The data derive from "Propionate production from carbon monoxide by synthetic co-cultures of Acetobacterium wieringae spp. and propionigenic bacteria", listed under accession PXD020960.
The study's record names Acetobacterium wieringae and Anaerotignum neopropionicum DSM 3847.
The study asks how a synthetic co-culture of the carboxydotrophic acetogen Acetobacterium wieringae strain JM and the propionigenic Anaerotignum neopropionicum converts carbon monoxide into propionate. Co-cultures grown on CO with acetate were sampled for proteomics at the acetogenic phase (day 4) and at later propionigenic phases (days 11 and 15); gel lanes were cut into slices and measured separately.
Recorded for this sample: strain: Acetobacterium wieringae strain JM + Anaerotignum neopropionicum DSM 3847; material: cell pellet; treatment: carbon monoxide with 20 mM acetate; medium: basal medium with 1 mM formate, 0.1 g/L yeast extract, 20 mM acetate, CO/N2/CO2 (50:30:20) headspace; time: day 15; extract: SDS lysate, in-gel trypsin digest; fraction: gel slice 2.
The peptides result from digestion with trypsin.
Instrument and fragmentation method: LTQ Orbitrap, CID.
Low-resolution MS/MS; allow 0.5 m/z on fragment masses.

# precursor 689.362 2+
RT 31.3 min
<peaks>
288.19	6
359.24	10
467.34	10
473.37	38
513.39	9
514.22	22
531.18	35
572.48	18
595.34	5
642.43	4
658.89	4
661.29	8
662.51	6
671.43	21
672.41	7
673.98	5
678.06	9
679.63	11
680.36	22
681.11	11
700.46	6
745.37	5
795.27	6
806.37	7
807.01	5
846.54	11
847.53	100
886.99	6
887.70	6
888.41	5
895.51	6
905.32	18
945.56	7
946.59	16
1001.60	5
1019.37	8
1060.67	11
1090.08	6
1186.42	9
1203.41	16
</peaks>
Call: STENVFQVNAIR
Certainty: very strong, 99%
Modified residues: none; Elemental formula: C59H96N18O20; Matched intensity: 73%; Cleavages seen: 10 of 11; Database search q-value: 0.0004; Measured neutral mass: 1376.709 Da; Order not shown by the fragments: S1-T2
Identified fragments: 288.19: y2 | 359.24: y3 | 473.37: y4 | 513.39: b5-18 | 514.22: b5-17 | 531.18: b5 | 572.48: y5 | 595.34: y10^2 | 661.29: b6-17 | 678.06: b6 | 680.36: p-18^2 | 700.46: y6 | 806.37: b7 | 847.53: y7 | 888.41: b8-17 | 905.32: b8 | 946.59: y8 | 1001.60: b9-18 | 1019.37: b9 | 1060.67: y9 | 1186.42: b11-17 | 1203.41: b11